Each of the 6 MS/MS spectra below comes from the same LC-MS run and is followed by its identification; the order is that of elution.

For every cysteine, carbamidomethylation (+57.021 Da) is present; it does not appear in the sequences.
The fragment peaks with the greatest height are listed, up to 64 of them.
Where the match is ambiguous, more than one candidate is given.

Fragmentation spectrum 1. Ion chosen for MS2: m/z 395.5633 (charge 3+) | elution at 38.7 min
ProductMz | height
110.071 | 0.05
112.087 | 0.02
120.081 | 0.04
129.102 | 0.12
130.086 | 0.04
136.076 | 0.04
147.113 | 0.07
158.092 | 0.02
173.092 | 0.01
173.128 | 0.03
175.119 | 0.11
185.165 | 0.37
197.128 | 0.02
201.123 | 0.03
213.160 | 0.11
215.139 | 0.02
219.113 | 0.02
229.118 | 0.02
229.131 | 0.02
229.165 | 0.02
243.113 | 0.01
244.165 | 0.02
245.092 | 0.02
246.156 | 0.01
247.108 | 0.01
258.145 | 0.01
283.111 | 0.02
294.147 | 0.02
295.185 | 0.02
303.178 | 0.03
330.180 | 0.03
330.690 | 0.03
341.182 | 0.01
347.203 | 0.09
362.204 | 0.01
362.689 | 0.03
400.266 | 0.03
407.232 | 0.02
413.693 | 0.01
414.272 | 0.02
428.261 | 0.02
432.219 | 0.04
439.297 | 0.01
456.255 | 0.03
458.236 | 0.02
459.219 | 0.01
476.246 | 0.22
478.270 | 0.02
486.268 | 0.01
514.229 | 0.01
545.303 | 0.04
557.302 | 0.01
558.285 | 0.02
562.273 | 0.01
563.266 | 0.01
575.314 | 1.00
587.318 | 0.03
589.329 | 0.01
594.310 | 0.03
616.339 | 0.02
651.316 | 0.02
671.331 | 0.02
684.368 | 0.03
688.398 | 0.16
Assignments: y1 +R = 175.119 | y3 +PK = 400.266 | y5 +DT = 616.339 | b4 = 456.255 | b6 +LD = 684.368 | y1-NH3 = 158.092 | a4 = 428.261 | immonium R-NH3 = 112.087
ID: REGLLDTPKR, strong

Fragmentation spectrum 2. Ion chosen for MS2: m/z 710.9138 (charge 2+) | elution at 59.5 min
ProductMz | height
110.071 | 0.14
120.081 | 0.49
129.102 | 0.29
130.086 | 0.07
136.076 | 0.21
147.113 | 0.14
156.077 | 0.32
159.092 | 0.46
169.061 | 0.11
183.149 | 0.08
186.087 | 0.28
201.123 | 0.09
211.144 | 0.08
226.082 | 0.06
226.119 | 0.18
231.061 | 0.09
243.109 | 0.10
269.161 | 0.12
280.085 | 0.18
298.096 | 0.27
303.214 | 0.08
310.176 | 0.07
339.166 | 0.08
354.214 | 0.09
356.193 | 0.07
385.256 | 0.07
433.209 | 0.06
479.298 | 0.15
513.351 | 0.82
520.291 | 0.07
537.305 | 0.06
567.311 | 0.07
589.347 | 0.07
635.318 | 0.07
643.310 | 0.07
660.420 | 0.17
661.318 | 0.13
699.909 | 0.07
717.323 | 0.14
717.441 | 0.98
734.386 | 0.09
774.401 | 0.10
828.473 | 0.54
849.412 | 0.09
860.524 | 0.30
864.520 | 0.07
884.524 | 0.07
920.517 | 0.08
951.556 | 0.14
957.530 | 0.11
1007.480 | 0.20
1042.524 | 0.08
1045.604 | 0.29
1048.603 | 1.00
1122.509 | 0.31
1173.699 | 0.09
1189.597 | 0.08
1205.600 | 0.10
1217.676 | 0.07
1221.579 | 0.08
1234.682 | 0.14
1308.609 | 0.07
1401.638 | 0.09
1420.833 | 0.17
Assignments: y1 +K = 147.113 | y2 +Y = 310.176 | y4 +VQ = 537.305 | y7 +PLI = 860.524 | b4 = 433.209 | b8 = 884.524 | y1-H2O = 129.102 | y1-NH3 = 130.086 | immonium F = 120.081 | immonium Y = 136.076
ID: FGLDKPLIVQYK, strong
Further peaks fit a co-eluting peptide: GQWPSFVTEIKK, charge 2, m/z 710.38; its peaks: b2 = 186.087 | y7 = 864.520 | y8 = 951.556 | y9 = 1048.603 | y10 = 1234.682

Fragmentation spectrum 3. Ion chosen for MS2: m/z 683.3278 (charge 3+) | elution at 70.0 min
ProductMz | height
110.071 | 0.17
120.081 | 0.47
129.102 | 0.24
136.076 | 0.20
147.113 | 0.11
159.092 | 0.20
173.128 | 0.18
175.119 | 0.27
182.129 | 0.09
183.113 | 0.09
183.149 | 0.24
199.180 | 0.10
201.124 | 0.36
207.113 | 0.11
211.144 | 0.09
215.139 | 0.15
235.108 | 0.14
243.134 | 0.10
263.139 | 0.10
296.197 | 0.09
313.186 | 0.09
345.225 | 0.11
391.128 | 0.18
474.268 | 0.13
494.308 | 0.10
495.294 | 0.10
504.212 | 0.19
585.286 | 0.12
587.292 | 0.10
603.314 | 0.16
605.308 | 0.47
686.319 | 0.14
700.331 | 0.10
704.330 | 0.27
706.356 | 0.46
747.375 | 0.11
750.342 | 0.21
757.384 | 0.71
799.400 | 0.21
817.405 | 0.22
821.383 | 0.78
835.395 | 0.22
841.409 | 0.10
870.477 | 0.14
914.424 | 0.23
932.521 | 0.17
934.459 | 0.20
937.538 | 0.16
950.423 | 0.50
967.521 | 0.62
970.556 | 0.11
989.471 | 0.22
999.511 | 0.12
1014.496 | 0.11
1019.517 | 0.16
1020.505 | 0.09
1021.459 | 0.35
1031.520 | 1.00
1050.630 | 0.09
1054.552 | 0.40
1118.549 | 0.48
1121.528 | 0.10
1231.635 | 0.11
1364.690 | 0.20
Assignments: y1 +R = 175.119 | y5 = 605.308 | y6 +T = 706.356 | y7 +E = 835.395 | y8 +D = 950.423 | y9 +A = 1021.459 | b9 = 914.424 | a2 = 129.102 | immonium F = 120.081
ID: VGEGPFPTELADETGELMR, strong
Further peaks fit a co-eluting peptide: VTITCEIISPIAM[Oxidation]EEGLR, charge 3, m/z 683.35; its peaks: b2 = 201.124 | y3 = 345.225 | y4 = 474.268 | y5 = 603.314 | b6 = 704.330 | y6 = 750.342 | y7 = 821.383 | y8 = 934.459 | y9 = 1031.520 | y10 = 1118.549 | y11 = 1231.635

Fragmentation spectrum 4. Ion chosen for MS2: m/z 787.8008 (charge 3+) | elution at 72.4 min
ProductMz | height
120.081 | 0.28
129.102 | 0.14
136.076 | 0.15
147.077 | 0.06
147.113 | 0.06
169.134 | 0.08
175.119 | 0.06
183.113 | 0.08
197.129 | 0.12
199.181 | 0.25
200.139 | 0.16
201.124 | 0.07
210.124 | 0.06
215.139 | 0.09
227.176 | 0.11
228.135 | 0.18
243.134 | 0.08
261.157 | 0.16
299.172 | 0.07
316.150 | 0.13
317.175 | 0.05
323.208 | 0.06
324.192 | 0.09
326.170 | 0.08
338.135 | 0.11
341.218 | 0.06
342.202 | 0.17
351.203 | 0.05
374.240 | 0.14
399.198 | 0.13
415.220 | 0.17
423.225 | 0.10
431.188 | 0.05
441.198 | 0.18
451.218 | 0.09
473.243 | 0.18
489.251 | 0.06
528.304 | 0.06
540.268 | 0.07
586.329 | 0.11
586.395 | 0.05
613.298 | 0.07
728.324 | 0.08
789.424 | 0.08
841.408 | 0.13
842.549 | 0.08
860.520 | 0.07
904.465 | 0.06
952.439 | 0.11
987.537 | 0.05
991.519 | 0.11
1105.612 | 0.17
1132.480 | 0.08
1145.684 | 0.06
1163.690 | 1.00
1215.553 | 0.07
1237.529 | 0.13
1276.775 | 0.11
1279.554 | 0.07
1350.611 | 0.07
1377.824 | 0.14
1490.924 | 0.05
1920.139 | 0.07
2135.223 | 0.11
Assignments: y1 +R = 175.119 | y8 = 842.549 | y11 +PSH = 1163.690 | y12 +L = 1276.775 | y13 +T = 1377.824 | y18 = 1920.139 | y20 +NT = 2135.223 | b2 +LI = 227.176 | b3 +N = 341.218 | y11-H2O = 1145.684 | b3-H2O = 323.208 | b3-NH3 = 324.192 | a2 = 199.181 | int(VAG) = 228.135
ID: LINTSLTQLTLPSHTLVAGILR, strong

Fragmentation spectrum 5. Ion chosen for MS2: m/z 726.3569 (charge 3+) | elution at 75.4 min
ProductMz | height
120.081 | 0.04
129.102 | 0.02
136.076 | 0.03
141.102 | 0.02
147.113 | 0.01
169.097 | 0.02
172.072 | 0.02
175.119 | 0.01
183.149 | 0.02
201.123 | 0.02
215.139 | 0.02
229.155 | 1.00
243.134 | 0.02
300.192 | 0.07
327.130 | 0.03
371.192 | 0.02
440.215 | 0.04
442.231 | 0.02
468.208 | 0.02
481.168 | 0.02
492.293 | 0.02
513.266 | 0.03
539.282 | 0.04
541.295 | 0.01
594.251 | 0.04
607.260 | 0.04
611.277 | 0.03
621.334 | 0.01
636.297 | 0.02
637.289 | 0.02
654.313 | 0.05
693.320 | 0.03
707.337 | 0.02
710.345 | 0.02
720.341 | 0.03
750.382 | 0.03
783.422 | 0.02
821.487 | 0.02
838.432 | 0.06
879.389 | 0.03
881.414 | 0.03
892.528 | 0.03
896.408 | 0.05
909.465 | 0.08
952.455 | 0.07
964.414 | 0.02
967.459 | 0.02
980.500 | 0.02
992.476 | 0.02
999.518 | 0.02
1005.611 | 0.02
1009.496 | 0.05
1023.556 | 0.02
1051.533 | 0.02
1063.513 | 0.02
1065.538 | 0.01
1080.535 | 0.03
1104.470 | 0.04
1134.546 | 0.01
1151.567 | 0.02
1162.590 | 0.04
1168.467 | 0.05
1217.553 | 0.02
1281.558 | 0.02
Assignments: y1 +K = 147.113 | y5 = 607.260 | y6 +L = 720.341 | y8 +DE = 964.414 | y10 +GM[Oxidation] = 1168.467 | y11 +L = 1281.558 | b2 +EL = 243.134 | b3 +Q = 371.192 | b7 = 783.422 | y1-H2O = 129.102 | y10-CH4SO = 1104.470 | y11-CH4SO = 1217.553 | b4-H2O = 468.208 | a2 = 215.139
ID: ELQDIIAILGM[Oxidation]DELSEDEK, strong

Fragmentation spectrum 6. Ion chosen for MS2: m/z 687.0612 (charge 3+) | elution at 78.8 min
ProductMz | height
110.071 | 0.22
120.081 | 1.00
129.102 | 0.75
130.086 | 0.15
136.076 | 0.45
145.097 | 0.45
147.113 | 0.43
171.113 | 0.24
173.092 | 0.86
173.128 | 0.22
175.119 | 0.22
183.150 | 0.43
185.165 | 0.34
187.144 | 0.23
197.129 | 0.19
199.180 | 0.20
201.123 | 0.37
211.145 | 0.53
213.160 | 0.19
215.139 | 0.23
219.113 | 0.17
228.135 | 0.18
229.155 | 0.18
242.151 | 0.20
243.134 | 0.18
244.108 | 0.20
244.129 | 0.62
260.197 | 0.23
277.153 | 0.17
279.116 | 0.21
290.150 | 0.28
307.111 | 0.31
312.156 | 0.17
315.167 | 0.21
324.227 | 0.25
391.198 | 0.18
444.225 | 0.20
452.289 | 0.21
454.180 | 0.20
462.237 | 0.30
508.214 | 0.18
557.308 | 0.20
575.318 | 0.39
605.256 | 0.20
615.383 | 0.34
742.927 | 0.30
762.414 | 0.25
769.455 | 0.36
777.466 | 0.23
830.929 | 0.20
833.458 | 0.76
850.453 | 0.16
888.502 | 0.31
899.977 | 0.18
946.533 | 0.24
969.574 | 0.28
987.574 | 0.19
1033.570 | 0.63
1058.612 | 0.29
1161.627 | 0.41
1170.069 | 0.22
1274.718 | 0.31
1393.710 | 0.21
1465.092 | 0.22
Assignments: y1 +K = 147.113 | y2 +L = 260.197 | y3(2+) +L = 187.144 | y6 +GQG = 615.383 | y7 +M[Oxidation] = 762.414 | y8 +A = 833.458 | y9 +L = 946.533 | y10 +S = 1033.570 | y11 +Q = 1161.627 | y12 +L = 1274.718 | y14(2+) +PI = 742.927 | b2 +TA = 173.092 | b3 +A = 244.129 | b4 +F = 391.198 | b5 +A = 462.237 | b6 +I = 575.318 | y1-H2O = 129.102 | y1-NH3 = 130.086 | y8-CH4SO = 769.455 | y10-CH4SO = 969.574 | b5-H2O = 444.225 | b6-H2O = 557.308 | a2 = 145.097 | int(GL) = 171.113 | int(SL-CO) = 173.128 | int(IP-CO) = 183.150 | int(SL) = 201.123 | int(IP) = 211.145 | int(AF) = 219.113 | int(LQ) = 242.151 | int(AAF) = 290.150 | int(IPI) = 324.227 | int(PILQ) = 452.289 | immonium F = 120.081
ID: TAAFAIPILQSLAM[Oxidation]GQGLLK, very strong

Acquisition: Proteins were digested with trypsin. MS/MS acquired on Orbitrap Exploris 480.